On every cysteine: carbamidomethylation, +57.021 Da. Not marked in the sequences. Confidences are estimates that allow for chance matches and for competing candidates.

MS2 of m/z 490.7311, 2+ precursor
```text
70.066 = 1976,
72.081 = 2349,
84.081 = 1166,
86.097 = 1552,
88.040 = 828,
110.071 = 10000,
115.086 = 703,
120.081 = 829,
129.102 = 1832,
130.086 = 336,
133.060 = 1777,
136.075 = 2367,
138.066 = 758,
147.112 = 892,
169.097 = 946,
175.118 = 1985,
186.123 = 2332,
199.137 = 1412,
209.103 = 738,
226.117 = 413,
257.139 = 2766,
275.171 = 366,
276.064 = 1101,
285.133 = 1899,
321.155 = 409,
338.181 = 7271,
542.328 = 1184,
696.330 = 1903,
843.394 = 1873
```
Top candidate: HFGSVDYR
ID confidence: very strong, 98%
Modifications: none | Elemental formula: C44H61N13O13 | Theoretical neutral mass: 979.4512 Da | Cleavages seen: 4 of 7 | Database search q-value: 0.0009 | Protein match: Lipopolysaccharide-binding protein (LBP, Q2TBI0) | Protein's organism: Bos taurus
Fragment assignments: 175.118 -> y1+ | 338.181 -> y2+ | 696.330 -> y6+ | 843.394 -> y7+ | 285.133 -> b2+ | 321.155 -> y2-NH3+ | 257.139 -> a2+ | 72.081 -> Imm-V | 88.040 -> Imm-D | 110.071 -> Imm-H | 120.081 -> Imm-F | 136.075 -> Imm-Y

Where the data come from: The material is from Bos taurus. Recorded for this sample: strain: TBL20 (BL20 infected with Theileria annulata Hissar); material: extracellular vesicles from culture supernatant; treatment: Theileria annulata infection; time: 12 hours conditioning; medium: RPMI with 20% EV-depleted fetal calf serum; extract: ultracentrifugation EV pellet, tryptic digest. The protein sample was treated with trypsin for digestion. MS/MS acquired on Q Exactive.